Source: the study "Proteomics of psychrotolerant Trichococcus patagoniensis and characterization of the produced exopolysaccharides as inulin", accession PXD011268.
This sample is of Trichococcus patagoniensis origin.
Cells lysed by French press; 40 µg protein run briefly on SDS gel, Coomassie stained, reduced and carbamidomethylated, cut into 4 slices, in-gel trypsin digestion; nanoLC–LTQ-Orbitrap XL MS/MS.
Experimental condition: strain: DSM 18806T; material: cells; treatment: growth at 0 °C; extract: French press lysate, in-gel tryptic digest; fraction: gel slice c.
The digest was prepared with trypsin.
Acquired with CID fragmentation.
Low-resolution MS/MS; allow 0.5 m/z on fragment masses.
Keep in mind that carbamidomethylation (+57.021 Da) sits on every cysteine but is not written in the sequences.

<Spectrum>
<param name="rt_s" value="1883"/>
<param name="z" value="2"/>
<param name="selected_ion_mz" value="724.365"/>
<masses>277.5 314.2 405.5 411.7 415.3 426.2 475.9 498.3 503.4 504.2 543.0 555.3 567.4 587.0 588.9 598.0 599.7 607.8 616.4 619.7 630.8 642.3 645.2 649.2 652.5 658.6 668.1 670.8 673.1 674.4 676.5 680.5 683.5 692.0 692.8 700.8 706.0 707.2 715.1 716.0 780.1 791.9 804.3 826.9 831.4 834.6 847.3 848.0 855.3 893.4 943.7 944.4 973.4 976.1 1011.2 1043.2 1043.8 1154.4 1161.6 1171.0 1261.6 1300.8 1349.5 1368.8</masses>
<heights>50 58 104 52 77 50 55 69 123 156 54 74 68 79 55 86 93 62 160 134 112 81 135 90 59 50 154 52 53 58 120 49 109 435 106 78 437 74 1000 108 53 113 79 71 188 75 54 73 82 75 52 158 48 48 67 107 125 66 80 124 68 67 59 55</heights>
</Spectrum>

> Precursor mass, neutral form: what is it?
1446.715 Da [(m/z − 1.00728) × 2].

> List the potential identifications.
* M[Oxidation]EQVLYLGSYTK [0.99]

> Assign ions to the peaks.
498.3	y4+
504.2	b4+
555.3	y5+
668.1	y6+
715.1	prec-H2O++
780.1	b6+
831.4	y7+
893.4	b7+
944.4	y8+
1043.8	y9+
1300.8	y11+

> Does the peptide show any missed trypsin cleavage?
None were missed.

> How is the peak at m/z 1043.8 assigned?
m/z 1043.8: y9+, the last 9 residues (VLYLGSYTK), charge 1+.